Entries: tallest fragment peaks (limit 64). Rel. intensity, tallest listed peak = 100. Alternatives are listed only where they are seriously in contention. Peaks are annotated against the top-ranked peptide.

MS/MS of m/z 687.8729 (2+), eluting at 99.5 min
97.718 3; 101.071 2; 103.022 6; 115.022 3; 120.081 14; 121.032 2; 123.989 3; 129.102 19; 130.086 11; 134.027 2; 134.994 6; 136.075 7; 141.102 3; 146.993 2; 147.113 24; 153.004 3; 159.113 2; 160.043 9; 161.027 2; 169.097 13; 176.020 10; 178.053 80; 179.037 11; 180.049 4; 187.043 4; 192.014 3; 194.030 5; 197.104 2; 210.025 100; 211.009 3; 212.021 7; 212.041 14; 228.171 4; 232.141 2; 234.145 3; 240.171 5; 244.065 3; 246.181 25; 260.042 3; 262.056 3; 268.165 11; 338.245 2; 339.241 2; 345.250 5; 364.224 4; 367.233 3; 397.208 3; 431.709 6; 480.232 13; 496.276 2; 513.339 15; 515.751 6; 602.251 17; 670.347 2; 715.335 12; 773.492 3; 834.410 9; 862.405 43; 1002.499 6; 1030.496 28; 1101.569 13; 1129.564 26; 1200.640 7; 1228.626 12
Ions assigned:
y1 +K: 147.113
y2 +V: 246.181
y3 +V: 345.250
y5 +PA: 513.339
y7 +LF: 773.492
b6: 602.251
b7 +L: 715.335
b8 +F: 862.405
b8^2+: 431.709
b9^2+ +P: 480.232
b10 +A: 1030.496
b10^2+: 515.751
b11 +V: 1129.564
b12 +V: 1228.626
y1-H2O: 129.102
y1-NH3: 130.086
y2-H2O: 228.171
b2-NH3: 197.104
a8: 834.410
a10: 1002.499
a11: 1101.569
a12: 1200.640
int PAV: 268.165
int PAVV: 367.233
immonium F: 120.081
Top candidate: GRDASDLFPAVVK [secure, 99%]
Modified residues: none
Elemental formula: C61H99N17O19
Monoisotopic mass: 1373.7303 Da
Precursor error: +0.7 ppm
Cleavages seen: 7 of 12
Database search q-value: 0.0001
Precursor neutral mass: 1373.731 Da

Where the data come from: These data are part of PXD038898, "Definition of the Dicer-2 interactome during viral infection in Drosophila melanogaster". Origin (species): Drosophila melanogaster. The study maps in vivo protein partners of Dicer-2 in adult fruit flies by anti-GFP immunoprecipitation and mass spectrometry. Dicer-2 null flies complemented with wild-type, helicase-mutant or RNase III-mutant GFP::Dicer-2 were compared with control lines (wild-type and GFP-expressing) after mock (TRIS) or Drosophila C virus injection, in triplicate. Recorded for this sample: material: whole adult flies; extract: anti-GFP immunoprecipitate. Protease: trypsin. Source instrument: Q Exactive.